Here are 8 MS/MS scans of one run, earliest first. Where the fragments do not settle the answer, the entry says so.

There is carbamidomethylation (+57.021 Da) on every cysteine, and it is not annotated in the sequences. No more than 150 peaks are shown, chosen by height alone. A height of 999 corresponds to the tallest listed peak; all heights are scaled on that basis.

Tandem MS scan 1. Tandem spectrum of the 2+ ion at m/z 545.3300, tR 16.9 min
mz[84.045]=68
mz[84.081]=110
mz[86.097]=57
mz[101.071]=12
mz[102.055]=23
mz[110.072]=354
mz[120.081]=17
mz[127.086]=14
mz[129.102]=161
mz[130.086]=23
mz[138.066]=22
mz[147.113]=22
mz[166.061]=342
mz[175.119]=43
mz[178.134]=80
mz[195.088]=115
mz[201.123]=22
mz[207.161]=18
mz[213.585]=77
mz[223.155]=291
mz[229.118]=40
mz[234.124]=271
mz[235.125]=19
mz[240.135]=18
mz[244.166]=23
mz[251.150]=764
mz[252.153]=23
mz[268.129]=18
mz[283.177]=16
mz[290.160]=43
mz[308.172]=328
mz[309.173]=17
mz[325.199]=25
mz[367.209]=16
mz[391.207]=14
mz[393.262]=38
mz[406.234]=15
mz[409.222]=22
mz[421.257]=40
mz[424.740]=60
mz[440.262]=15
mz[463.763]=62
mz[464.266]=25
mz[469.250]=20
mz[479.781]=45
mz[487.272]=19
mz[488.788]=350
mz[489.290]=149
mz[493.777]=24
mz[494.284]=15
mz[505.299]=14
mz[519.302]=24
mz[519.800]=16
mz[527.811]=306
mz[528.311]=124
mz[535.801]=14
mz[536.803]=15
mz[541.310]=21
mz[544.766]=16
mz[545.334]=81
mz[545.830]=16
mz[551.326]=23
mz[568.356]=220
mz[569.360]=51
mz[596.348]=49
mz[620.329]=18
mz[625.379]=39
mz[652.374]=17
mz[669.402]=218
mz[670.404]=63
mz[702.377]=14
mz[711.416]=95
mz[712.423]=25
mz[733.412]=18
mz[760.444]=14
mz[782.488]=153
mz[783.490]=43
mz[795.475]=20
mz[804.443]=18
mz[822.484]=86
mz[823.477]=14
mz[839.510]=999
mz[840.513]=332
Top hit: LHGITPARPK - 99%
Error: -0.0 ppm; Order not shown by the fragments: P6-R8
Ions assigned: 147.113 y1 | 244.166 y2 | 568.356 y5 | 669.402 y6 | 782.488 y7 | 839.510 y8 | 488.788 y9^2 | 251.150 b2 | 308.172 b3 | 421.257 b4 | 129.102 y1-H2O | 130.086 y1-NH3 | 551.326 y5-NH3 | 652.374 y6-NH3 | 822.484 y8-NH3 | 479.781 y9-H2O^2 | 290.160 b3-H2O | 463.763 b9-NH3^2 | 223.155 a2 | 393.262 a4 | 545.334 p^2 | 195.088 int(HG) | 325.199 int(PAR) | 409.222 int(HGIT) | 84.081 immonium K-NH3 | 86.097 immonium L/I | 110.072 immonium H | 252.153 b2 M+1 | 309.173 b3 M+1 | 464.266 b9-NH3^2 M+1 | 489.290 y9^2 M+1 | 569.360 y5 M+1 | 670.404 y6 M+1 | 783.490 y7 M+1 | 840.513 y8 M+1

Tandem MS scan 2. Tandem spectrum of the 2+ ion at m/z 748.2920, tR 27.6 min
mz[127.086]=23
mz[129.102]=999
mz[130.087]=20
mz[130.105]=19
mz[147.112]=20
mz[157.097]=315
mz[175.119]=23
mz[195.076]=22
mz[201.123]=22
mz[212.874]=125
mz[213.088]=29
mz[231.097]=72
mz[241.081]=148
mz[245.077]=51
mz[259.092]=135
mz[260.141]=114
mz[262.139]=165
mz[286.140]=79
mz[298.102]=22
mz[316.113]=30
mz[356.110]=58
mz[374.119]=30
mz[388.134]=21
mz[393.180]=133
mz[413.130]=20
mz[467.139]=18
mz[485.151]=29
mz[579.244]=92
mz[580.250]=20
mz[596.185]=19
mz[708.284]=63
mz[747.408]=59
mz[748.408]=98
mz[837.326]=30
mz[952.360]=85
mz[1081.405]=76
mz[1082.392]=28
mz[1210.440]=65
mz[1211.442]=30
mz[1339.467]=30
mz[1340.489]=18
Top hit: GVEEEDEEGEMKD - 99%
Error: +1.8 ppm; Order not shown by the fragments: G1-V2, G9-E10, K12-D13
Ions assigned: 262.139 y2 | 393.180 y3 | 579.244 y5 | 708.284 y6 | 837.326 y7 | 952.360 y8 | 1081.405 y9 | 1210.440 y10 | 1339.467 y11 | 157.097 b2 | 286.140 b3 | 129.102 a2 | 231.097 int(EE-CO) | 241.081 int(EE-H2O) | 245.077 int(ED) | 259.092 int(EE) | 260.141 int(MK) | 298.102 int(EEG-H2O) | 316.113 int(EEG) | 356.110 int(EED-H2O) | 374.119 int(EED) | 388.134 int(EEE) | 130.105 a2 M+1 | 580.250 y5 M+1 | 1211.442 y10 M+1

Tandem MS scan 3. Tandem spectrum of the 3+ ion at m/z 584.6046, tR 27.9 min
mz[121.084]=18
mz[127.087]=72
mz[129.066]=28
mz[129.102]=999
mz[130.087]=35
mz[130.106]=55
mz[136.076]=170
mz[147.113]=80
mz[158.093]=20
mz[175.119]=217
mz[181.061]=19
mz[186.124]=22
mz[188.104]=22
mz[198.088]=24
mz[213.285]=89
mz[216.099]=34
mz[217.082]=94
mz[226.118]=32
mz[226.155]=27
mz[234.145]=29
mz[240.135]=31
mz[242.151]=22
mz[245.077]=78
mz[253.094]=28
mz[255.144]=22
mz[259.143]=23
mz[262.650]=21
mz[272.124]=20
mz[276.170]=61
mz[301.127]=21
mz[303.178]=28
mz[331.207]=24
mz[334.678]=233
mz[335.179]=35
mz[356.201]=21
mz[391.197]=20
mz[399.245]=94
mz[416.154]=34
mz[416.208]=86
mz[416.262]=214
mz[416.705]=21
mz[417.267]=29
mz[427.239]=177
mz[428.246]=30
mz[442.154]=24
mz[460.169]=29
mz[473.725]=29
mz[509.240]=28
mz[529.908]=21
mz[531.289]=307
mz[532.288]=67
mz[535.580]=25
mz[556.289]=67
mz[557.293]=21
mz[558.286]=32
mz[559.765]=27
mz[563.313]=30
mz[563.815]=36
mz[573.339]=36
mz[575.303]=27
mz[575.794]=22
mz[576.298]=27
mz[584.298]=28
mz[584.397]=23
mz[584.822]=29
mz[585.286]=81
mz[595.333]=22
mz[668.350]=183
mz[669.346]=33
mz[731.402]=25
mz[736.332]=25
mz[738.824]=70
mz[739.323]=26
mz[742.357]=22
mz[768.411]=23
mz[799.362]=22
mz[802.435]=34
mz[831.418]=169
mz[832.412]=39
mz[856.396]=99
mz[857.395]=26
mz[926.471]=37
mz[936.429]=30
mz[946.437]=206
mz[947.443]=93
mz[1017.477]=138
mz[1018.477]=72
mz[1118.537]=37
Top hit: FKDENTADYHDLQR - 99%
Error: +0.5 ppm; Order not shown by the fragments: E4-N5
Ions assigned: 175.119 y1 | 303.178 y2 | 416.262 y3 | 531.289 y4 | 668.350 y5 | 334.678 y5^2 | 831.418 y6 | 416.208 y6^2 | 946.437 y7 | 473.725 y7^2 | 1017.477 y8 | 509.240 y8^2 | 1118.537 y9 | 559.765 y9^2 | 738.824 y12^2 | 535.580 y13^3 | 276.170 b2 | 391.197 b3 | 158.093 y1-NH3 | 259.143 b2-NH3 | 188.104 int(NT-CO) | 198.088 int(NT-H2O) | 216.099 int(NT) | 217.082 int(DE-CO) | 242.151 int(LQ) | 245.077 int(DE) | 253.094 int(HD) | 301.127 int(YH) | 416.154 int(DYH) | 460.169 int(DENT) | 136.076 immonium Y | 335.179 y5^2 M+1 | 417.267 y3 M+1 | 532.288 y4 M+1 | 739.323 y12^2 M+1 | 947.443 y7 M+1 | 1018.477 y8 M+1

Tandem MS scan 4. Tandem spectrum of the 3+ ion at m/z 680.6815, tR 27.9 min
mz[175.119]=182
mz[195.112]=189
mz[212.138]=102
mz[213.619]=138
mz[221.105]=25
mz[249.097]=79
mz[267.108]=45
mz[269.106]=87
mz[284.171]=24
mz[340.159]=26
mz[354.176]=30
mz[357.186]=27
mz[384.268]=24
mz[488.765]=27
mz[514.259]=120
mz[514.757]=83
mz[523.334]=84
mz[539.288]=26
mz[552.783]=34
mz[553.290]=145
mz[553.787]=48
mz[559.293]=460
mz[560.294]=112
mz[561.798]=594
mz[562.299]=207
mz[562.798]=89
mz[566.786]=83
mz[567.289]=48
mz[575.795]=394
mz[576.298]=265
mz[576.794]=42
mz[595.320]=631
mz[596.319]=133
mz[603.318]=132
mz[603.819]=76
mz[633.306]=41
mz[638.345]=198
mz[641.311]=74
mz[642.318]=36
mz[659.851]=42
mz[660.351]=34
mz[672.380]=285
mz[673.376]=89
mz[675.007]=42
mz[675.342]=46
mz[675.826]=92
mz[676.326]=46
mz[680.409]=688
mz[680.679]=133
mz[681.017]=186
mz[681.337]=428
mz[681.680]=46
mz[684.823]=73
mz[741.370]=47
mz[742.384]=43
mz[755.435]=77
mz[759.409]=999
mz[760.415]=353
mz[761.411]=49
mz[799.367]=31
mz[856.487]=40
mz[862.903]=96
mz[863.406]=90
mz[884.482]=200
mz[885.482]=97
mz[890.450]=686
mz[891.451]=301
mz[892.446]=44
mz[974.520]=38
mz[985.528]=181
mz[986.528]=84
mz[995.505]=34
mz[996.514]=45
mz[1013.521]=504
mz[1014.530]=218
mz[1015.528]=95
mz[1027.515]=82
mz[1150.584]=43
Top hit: no confident match

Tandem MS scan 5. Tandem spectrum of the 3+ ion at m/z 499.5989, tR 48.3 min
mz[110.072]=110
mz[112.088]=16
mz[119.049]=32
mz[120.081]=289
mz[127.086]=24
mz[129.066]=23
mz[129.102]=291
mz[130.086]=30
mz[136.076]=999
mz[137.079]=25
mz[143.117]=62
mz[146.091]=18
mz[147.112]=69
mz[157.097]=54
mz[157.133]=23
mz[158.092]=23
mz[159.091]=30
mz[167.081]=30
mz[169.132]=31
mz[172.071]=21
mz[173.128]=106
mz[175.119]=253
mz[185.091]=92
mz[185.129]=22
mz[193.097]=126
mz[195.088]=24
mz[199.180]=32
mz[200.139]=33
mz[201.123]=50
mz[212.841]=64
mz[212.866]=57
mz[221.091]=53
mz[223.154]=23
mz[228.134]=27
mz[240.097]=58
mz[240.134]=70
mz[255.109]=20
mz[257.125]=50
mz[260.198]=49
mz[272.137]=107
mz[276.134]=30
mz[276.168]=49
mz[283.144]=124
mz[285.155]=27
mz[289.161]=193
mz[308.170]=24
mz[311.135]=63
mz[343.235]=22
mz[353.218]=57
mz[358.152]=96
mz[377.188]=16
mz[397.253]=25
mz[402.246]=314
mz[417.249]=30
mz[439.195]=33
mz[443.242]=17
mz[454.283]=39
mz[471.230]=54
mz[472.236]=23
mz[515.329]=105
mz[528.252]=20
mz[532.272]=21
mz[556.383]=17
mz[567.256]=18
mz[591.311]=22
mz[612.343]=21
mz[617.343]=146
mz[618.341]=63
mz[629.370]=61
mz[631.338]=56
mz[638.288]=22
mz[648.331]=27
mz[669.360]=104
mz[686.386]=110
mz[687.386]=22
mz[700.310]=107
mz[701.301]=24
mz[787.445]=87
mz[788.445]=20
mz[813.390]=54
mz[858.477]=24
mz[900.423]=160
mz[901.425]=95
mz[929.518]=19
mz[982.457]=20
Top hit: FKVESGYGNLINR - 99%
Error: -2.3 ppm; Order not shown by the fragments: F1-K2, V3-S5
Ions assigned: 175.119 y1 | 289.161 y2 | 402.246 y3 | 515.329 y4 | 629.370 y5 | 686.386 y6 | 276.168 b2 | 591.311 b5 | 648.331 b6 | 982.457 b9 | 158.092 y1-NH3 | 272.137 y2-NH3 | 612.343 y5-NH3 | 669.360 y6-NH3 | 172.071 int(GN) | 193.097 int(GY-CO) | 200.139 int(NL-CO) | 221.091 int(GY) | 228.134 int(NL) | 285.155 int(GNL) | 112.088 immonium R-NH3 | 120.081 immonium F | 136.076 immonium Y | 137.079 immonium Y M+1 | 687.386 y6 M+1

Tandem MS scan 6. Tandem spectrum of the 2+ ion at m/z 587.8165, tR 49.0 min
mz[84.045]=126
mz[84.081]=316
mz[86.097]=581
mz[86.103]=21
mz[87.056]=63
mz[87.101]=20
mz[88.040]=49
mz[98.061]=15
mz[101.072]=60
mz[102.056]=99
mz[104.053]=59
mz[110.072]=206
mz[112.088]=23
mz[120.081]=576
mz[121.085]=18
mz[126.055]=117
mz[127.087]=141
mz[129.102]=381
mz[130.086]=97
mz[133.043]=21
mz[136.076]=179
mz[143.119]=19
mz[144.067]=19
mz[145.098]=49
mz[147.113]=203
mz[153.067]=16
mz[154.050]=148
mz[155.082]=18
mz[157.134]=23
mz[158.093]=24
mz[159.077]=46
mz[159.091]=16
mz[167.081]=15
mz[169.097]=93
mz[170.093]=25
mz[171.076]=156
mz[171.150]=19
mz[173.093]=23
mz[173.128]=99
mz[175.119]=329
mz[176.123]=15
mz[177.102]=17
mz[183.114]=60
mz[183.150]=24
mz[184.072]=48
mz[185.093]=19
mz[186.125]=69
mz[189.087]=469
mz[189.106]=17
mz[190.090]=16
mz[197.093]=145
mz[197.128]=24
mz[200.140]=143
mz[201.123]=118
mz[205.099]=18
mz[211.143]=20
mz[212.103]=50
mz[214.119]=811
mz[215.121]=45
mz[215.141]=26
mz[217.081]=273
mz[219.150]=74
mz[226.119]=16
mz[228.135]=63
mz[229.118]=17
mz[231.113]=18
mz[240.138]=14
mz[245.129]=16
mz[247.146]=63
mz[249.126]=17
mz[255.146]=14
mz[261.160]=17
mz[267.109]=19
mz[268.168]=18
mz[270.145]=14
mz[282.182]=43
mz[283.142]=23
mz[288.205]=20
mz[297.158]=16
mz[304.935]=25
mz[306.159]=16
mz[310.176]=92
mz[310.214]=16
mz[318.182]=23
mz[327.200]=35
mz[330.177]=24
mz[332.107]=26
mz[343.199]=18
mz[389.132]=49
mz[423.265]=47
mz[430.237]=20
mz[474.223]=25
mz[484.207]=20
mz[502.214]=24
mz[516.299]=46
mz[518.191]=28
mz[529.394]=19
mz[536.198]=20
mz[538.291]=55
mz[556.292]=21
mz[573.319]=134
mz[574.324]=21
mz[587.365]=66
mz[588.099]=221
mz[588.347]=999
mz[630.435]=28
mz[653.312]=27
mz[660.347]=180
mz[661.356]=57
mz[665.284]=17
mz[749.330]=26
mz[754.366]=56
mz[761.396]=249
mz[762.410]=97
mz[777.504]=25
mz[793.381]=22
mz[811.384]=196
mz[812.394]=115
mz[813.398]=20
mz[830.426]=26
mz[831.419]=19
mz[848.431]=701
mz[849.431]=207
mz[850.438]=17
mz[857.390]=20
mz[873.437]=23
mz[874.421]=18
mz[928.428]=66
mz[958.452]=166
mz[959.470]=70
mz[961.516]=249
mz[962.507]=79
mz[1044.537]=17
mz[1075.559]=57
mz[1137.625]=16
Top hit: VNISTSGPLMR - 99%
Error: +0.7 ppm; Order not shown by the fragments: P8-L9
Ions assigned: 175.119 y1 | 306.159 y2 | 516.299 y4 | 573.319 y5 | 660.347 y6 | 761.396 y7 | 848.431 y8 | 961.516 y9 | 1075.559 y10 | 538.291 y10^2 | 214.119 b2 | 327.200 b3 | 158.093 y1-NH3 | 556.292 y5-NH3 | 830.426 y8-H2O | 197.093 b2-NH3 | 310.176 b3-NH3 | 186.125 a2 | 268.168 int(GPL) | 86.097 immonium L/I | 87.056 immonium N | 104.053 immonium M | 112.088 immonium R-NH3 | 87.101 immonium L/I M+1 | 176.123 y1 M+1 | 215.121 b2 M+1 | 574.324 y5 M+1 | 661.356 y6 M+1 | 849.431 y8 M+1 | 850.438 y8 M+2

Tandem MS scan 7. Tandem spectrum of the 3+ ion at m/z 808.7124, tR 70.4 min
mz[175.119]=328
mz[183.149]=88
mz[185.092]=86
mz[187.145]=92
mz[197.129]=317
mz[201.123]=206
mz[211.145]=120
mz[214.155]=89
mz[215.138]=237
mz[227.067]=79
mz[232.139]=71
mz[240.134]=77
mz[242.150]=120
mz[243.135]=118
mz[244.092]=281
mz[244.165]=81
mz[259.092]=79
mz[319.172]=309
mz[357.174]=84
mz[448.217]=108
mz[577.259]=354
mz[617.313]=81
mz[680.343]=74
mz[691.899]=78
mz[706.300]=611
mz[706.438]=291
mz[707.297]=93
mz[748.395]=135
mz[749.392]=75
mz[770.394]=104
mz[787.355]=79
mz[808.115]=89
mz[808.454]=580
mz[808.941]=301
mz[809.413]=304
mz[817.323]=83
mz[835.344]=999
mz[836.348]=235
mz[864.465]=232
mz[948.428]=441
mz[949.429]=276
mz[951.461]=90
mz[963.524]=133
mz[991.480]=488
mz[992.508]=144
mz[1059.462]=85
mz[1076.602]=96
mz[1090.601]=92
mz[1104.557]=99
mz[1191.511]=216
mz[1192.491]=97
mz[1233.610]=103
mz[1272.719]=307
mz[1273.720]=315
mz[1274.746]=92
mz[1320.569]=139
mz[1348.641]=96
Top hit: KYNQTIQDLEDQLEEEESGR - 99%
Error: +2.7 ppm; Order not shown by the fragments: K1-I6, Q7-D8
Ions assigned: 175.119 y1 | 232.139 y2 | 319.172 y3 | 448.217 y4 | 577.259 y5 | 706.300 y6 | 835.344 y7 | 948.428 y8 | 1191.511 y10 | 1320.569 y11 | 748.395 b6 | 991.480 b8 | 1104.557 b9 | 1233.610 b10 | 617.313 b10^2 | 1348.641 b11 | 817.323 y7-H2O | 1059.462 y9-NH3 | 187.145 int(TI-CO) | 197.129 int(TI-H2O) | 214.155 int(IQ-CO) | 215.138 int(TI) | 242.150 int(IQ) | 243.135 int(LE) | 244.092 int(QD) | 259.092 int(EE) | 357.174 int(IQD) | 707.297 y6 M+1 | 749.392 b6 M+1 | 836.348 y7 M+1 | 949.429 y8 M+1

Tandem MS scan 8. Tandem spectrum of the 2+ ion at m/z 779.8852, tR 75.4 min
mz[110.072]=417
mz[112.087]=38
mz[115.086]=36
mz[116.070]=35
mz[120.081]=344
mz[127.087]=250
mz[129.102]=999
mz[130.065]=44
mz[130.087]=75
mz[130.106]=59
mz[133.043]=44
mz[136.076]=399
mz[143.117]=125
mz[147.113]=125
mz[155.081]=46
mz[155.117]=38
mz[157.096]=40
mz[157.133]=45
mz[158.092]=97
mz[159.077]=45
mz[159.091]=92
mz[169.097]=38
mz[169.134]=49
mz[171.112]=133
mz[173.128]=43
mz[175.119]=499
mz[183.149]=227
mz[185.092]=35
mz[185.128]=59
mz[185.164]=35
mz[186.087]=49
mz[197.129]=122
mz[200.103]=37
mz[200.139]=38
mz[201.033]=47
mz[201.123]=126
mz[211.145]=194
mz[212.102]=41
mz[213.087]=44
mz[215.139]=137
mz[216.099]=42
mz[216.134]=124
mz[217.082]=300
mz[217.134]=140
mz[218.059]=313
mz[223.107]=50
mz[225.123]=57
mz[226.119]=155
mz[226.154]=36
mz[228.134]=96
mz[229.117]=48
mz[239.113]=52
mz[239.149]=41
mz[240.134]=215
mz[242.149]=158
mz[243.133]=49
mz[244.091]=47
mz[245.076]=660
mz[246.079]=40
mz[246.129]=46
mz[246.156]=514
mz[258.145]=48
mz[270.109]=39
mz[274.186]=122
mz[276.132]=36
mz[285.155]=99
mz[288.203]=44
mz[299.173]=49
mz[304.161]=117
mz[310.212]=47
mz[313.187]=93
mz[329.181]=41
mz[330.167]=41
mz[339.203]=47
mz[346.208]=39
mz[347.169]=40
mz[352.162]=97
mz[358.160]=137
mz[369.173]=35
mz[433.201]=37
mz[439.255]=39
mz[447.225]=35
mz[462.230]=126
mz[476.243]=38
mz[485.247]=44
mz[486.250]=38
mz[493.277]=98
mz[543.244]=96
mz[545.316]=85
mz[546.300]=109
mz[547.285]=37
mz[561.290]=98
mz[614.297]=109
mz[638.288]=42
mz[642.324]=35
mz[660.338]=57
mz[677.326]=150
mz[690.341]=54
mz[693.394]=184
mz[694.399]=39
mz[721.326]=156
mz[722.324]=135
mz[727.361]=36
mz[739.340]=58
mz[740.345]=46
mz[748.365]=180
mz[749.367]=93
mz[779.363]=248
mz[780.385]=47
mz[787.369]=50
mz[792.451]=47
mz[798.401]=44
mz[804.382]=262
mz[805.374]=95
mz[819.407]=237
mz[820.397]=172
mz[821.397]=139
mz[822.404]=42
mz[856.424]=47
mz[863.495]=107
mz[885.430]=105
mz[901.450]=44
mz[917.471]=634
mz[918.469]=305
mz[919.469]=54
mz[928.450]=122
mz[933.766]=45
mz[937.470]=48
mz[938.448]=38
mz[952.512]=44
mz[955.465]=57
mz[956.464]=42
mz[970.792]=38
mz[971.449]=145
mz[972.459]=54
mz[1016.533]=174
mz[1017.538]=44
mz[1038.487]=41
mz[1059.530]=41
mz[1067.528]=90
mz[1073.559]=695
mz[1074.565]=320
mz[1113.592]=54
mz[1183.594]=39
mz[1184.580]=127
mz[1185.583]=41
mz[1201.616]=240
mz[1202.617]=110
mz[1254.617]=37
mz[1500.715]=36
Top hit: DEIQGVLNEVTDAR - 90%
Error: -4.9 ppm; Order not shown by the fragments: D1-E2, E9-V10, T11-D12
Ions assigned: 175.119 y1 | 246.156 y2 | 462.230 y4 | 690.341 y6 | 804.382 y7 | 917.471 y8 | 1016.533 y9 | 1073.559 y10 | 1201.616 y11 | 245.076 b2 | 358.160 b3 | 543.244 b5 | 158.092 y1-NH3 | 1183.594 y11-H2O | 1184.580 y11-NH3 | 217.082 a2 | 330.167 a3 | 285.155 int(QGV) | 299.173 int(IQG) | 112.087 immonium R-NH3 | 246.079 b2 M+1 | 918.469 y8 M+1 | 919.469 y8 M+2 | 1017.538 y9 M+1 | 1074.565 y10 M+1 | 1185.583 y11-NH3 M+1 | 1202.617 y11 M+1

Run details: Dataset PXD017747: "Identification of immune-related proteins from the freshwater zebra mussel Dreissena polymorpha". The specimen is from Dreissena polymorpha. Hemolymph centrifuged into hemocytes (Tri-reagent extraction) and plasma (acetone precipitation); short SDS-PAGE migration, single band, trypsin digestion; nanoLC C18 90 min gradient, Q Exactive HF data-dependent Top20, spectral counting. Protein digestion was performed with trypsin. Recorded on Q Exactive HF.